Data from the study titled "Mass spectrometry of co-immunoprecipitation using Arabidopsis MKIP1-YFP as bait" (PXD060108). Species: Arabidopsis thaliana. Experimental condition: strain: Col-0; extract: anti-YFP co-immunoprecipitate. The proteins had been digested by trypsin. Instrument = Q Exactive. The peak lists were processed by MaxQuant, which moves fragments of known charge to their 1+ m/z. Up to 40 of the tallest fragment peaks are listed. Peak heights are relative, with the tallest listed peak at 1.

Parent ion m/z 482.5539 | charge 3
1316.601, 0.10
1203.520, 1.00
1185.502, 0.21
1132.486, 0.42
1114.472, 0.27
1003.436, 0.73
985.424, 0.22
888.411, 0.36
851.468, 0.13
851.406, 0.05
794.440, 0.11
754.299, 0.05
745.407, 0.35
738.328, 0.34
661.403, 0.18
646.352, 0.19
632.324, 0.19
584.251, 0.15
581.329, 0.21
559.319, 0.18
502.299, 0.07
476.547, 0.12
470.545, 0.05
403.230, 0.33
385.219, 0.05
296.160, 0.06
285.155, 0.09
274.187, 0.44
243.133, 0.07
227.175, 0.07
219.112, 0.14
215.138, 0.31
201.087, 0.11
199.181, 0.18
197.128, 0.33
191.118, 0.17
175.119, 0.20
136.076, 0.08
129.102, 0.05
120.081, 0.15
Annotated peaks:
imm. Y 136.076
y1 175.119
int AE 201.087
a2 215.138
b2 243.133
y2 274.187
b3-H2O 296.160
y3-H2O 385.219
y3 403.230
parent-H2O+++ 476.547
y4 502.299
y5 559.319
y6 646.352
y9-H2O 985.424
y9 1003.436
y10-H2O 1114.472
y10 1132.486
y11-H2O 1185.502
y11 1203.520
y12 1316.601
Hits:
1) ELAEDGYSGVEVR, carrying a sodium ion in place of a proton (+21.982 Da) at an undetermined site, probability 0.90
Observed mass: 1444.640 Da